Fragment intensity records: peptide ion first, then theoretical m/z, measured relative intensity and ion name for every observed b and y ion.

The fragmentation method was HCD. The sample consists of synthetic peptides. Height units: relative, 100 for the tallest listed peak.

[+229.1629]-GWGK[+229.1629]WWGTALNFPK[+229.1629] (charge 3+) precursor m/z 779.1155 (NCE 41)
237.17 3 y2++
287.19 13 b1+
376.28 58 y1+
444.28 16 b4++
473.27 5 b2+
473.33 100 y2+
530.29 6 b3+
537.32 15 b5++
620.40 19 y3+
630.36 14 b6++
658.87 17 b7++
709.39 30 b8++
734.44 16 y4+
744.91 26 b9++
801.45 11 b10++
847.52 10 y5+
858.47 24 b11++
887.55 9 b4+
932.01 3 b12++
1019.61 4 y7+
1073.63 7 b5+
1076.63 11 y8+
1259.71 4 b6+
1262.71 5 y9+
1316.73 2 b7+
1417.78 4 b8+
1448.79 2 y10+
1488.82 2 b9+
1601.90 1 b10+
1715.94 2 b11+

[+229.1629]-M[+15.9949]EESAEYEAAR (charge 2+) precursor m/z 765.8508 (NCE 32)
175.12 97 y1+
246.16 8 y2+
317.19 100 y3+
377.21 31 b1+
446.24 5 y4+
506.25 17 b2+
609.30 85 y5+
635.29 27 b3+
722.32 12 b4+
738.34 10 y6+
793.36 21 b5+
809.38 23 y7+
896.41 65 y8+
922.40 78 b6+
1025.45 53 y9+
1085.47 18 b7+
1154.50 65 y10+
1214.51 35 b8+
1285.55 20 b9+
1356.58 19 b10+

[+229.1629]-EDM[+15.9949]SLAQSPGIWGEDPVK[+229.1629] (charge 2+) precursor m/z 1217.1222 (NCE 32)
359.21 4 b1+
376.28 22 y1+
474.24 16 b2+
475.34 2 y2+
572.40 100 y3+
621.28 2 b3+
687.42 8 y4+
708.31 4 b4+
816.47 2 y5+
821.39 7 b5+
873.49 11 y6+
892.43 8 b6+
1020.49 10 b7+
1059.57 11 y7+
1107.52 11 b8+
1172.65 1 y8+
1326.73 13 y10+
1374.68 3 b11+
1413.76 5 y11+
1612.85 1 y13+
1861.85 1 b15+

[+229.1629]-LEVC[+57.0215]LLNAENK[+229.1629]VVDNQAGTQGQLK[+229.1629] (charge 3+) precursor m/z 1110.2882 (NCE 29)
343.25 25 b1+
376.28 38 y1+
472.30 38 b2+
489.36 25 y2+
571.37 25 b3+
674.44 25 y4+
731.40 12 b4+
844.48 25 b5+
872.00 38 b11++
921.53 50 b12++
957.56 25 b6+
960.57 38 y7+
971.07 38 b13++
1028.58 100 b14++
1029.59 38 y15++
1031.60 25 y8+
1071.61 12 b7+
1085.60 25 b15++
1142.64 12 b8+
1149.63 25 b16++
1185.15 25 b17++
1186.65 12 y18++
1271.69 12 b9+
1273.71 62 y10+
1379.75 12 y21++
1388.73 25 y11+
1429.28 12 y22++
1487.80 12 y12+
1586.87 62 y13+

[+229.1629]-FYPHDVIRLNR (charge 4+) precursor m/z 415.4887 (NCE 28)
175.12 6 y1+
289.16 2 y2+
336.22 3 y5++
341.53 5 y8+++
373.88 18 y9+++
377.24 27 b1+
385.75 30 y6++
387.71 9 b4++
402.25 4 y3+
419.90 3 b8+++
443.27 100 y7++
445.22 12 b5++
494.76 5 b6++
495.61 2 b10+++
511.80 66 y8++
540.30 61 b2+
560.32 22 y9++
637.35 4 b3+
641.85 4 y10++

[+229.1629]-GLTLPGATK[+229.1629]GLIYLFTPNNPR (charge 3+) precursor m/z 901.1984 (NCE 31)
614.41 33 b4+
734.47 33 b11++
791.01 67 b12++
872.54 33 b13++
929.08 33 b14++
1044.59 100 y17++
1053.14 33 b16++
1121.57 33 y9+

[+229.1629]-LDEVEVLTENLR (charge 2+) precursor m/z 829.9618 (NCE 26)
175.12 30 y1+
288.20 6 y2+
343.25 42 b1+
402.25 38 y3+
458.28 100 b2+
531.29 8 y4+
587.32 45 b3+
632.34 14 y5+
686.39 28 b4+
745.42 19 y6+
815.43 46 b5+
844.49 33 y7+
914.50 32 b6+
973.53 22 y8+
1027.59 28 b7+
1072.60 30 y9+
1128.64 10 b8+
1201.64 65 y10+
1316.67 35 y11+
1371.72 8 b10+
1484.80 12 b11+

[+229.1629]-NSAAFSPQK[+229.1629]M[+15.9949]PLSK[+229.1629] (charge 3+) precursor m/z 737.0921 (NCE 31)
337.23 1 y4++
344.21 26 b1+
376.28 19 y1+
410.74 1 y5++
431.25 18 b2+
463.31 26 y2+
502.28 22 b3+
573.32 30 b4+
576.39 5 y3+
589.37 11 y6++
673.44 100 y4+
695.40 77 b9++
701.93 31 y8++
720.39 30 b5+
745.44 15 y9++
768.92 51 b10++
807.42 43 b6+
818.98 11 y10++
820.48 12 y5+
854.50 11 y11++
873.98 8 b12++
890.02 9 y12++
917.50 7 b13++
933.53 12 y13++
1032.53 8 b8+
1177.74 3 y6+
1389.79 1 b9+

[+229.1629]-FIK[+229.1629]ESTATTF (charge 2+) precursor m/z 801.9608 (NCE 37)
166.09 12 y1+
267.13 17 y2+
368.18 1 y3+
377.24 48 b1+
490.32 30 b2+
532.33 48 b5++
582.86 100 b6++
618.37 97 b7++
668.90 67 b8++
719.42 21 b9++
847.58 10 b3+
976.62 11 b4+
1063.66 11 b5+
1113.60 13 y8+
1164.70 13 b6+
1226.68 11 y9+
1235.74 10 b7+
1336.79 2 b8+

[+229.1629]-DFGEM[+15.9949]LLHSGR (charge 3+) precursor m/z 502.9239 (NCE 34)
175.12 6 y1+
228.62 32 y4++
232.14 6 y2+
285.16 12 y5++
319.17 35 y3+
341.70 5 y6++
345.20 5 b1+
415.22 5 y7++
456.23 100 y4+
492.27 10 b2+
549.29 20 b3+
569.32 43 y5+
581.79 1 y10++
594.80 2 b8++
678.33 48 b4+
682.40 16 y6+
825.37 26 b5+
938.45 12 b6+
1051.53 5 b7+

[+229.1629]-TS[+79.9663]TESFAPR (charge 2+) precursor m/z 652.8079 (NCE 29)
175.12 31 y1+
272.17 67 y2+
331.22 37 b1+
343.21 37 y3+
490.28 26 y4+
498.22 37 b2+
577.31 98 y5+
599.26 7 b3+
706.35 25 y6+
728.31 33 b4+
807.40 100 y7+
815.34 8 b5+
962.41 7 b6+
1033.44 51 b7+